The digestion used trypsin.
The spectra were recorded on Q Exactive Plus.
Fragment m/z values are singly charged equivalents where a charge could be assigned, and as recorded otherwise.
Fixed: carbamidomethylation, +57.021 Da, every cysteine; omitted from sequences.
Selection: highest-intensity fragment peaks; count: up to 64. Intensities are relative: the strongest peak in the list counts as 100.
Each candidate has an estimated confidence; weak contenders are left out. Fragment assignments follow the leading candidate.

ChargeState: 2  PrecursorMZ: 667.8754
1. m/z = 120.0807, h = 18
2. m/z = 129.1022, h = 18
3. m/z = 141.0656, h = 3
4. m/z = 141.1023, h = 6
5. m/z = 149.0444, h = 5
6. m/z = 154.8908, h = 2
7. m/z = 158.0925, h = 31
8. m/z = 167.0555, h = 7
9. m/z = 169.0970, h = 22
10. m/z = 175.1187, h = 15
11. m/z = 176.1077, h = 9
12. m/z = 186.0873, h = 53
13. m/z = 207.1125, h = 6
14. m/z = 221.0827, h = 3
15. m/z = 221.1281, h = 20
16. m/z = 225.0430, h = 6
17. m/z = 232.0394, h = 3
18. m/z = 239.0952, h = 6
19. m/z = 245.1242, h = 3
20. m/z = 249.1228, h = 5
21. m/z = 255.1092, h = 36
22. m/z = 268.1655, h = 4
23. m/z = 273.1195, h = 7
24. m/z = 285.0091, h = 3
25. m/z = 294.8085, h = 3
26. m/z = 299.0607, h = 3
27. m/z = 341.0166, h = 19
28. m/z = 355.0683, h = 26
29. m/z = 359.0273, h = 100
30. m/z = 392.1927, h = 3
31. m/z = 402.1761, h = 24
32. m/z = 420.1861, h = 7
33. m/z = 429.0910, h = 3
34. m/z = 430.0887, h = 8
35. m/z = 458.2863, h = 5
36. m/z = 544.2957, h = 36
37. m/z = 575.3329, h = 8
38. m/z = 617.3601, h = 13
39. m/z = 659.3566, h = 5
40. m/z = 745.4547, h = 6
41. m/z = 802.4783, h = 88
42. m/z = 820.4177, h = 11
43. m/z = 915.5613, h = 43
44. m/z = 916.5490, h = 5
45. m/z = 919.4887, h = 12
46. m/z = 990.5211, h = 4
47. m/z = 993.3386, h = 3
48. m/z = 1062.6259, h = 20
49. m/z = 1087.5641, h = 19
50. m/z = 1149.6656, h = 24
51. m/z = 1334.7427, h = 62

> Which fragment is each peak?
802.4783 y(7) | 1334.7427 precursor | 186.0873 b(2) | 915.5613 y(8) | 255.1092 b(3)-18 | 158.0925 a(2) | 1149.6656 y(10) | 402.1761 b(4)-18 | 1062.6259 y(9) | 120.0807 immonium F | 175.1187 y(1) | 617.3601 y(5) | 575.3329 y(10)(2+) | 273.1195 b(3) | 420.1861 b(4) | 745.4547 y(6) | 659.3566 precursor-17(2+) | 458.2863 y(8)(2+) | 245.1242 a(3) | 392.1927 a(4)

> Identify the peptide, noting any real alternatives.
NASFIGKEVTIR
Probability correct: 0.99
Could also be: none in contention